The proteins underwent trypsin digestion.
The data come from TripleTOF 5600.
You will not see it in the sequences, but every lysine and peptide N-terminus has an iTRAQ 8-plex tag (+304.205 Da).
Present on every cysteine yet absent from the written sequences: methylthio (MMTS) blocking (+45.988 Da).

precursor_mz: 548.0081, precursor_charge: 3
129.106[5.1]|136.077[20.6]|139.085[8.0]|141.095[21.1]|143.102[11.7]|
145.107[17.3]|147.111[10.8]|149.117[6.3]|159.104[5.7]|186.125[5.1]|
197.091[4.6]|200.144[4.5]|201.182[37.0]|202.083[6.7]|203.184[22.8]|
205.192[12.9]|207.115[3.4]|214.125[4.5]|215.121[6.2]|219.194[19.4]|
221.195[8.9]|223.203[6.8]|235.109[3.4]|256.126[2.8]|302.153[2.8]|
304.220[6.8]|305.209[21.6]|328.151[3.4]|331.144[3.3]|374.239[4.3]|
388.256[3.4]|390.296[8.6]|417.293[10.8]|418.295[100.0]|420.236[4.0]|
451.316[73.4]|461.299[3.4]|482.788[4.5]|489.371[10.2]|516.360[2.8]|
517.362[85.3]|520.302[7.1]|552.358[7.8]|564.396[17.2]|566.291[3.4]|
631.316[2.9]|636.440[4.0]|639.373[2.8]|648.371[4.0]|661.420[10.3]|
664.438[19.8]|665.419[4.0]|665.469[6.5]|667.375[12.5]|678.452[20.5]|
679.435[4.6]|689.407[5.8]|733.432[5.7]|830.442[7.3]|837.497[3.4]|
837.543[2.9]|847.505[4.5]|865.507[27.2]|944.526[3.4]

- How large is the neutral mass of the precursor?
  The value is 1641.002 Da, the product of (m/z − 1.00728) and 3.

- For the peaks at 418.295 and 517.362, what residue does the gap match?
  Observed 99.067, residue mass 99.068, matched to valine (V).

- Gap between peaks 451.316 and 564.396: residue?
  The gap amounts to 113.080; the matching residue is leucine or isoleucine (L/I) at residue mass 113.084.

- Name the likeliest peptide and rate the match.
  LVFSNVNLK
Confidence in the match: 99%

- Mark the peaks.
  202.083 int. SN
235.109 int. FS
305.209 whole tag
390.296 a1
418.295 b1
451.316 y1
489.371 a2
517.362 b2
564.396 y2
636.440 a3
661.420 y3-NH3
664.438 b3
678.452 y3
847.505 b5-H2O
865.507 b5

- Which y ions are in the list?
  y1, y2 and y3.

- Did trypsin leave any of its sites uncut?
  The peptide contains none.

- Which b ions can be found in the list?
  b1, b2, b3 and b5.